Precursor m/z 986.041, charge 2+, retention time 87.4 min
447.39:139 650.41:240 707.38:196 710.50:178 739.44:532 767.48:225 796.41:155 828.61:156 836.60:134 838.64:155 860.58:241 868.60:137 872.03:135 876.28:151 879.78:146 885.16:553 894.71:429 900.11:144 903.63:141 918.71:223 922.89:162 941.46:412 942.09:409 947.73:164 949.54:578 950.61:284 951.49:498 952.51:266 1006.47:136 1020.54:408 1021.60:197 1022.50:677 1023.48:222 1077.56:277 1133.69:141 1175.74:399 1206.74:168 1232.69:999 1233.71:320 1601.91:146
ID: [+57.0215]-KLEEPIALAPIPYEFIA
Reliability: unlikely, 20%
Not ruled out: KLE[+57.0215]EPIALAPIPYEFIA (unlikely, 10%); KLEE[+57.0215]PIALAPIPYEFIA (unlikely, 10%)
Too few site-determining ions to place the modification firmly.
Neutral mass: 1970.067 Da
Peak labels under the best match:
739.44  y6
767.48  b6
838.64  b7
885.16  b15++
941.46  b16++
949.54  y8
950.61  y8 isotope
951.49  b8
952.51  b8 isotope
1020.54  y9
1021.60  y9 isotope
1022.50  b9
1023.48  b9 isotope
1133.69  y10
1232.69  b11
1233.71  b11 isotope

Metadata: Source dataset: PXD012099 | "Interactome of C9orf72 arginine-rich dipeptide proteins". The sample under study is from Drosophila melanogaster. Tandem affinity purification (protein G/streptavidin GSTAP tag, TEV cleavage) of dipeptide proteins from fly heads; trypsin digestion; C8 tip cleanup; nanoLC C18 90 min gradient; LTQ Orbitrap Velos top-15 DDA with CID; Mascot search. Experimental condition: material: brain (adult neurons); genotype: elavGS-driven polyPR (90-100 repeats) with GSTAP tag; treatment: bait: polyPR; extract: tandem affinity purification (GSTAP). Cleaved with trypsin. Measured on LTQ Orbitrap Velos (CID). Fragment tolerance: 0.5 m/z.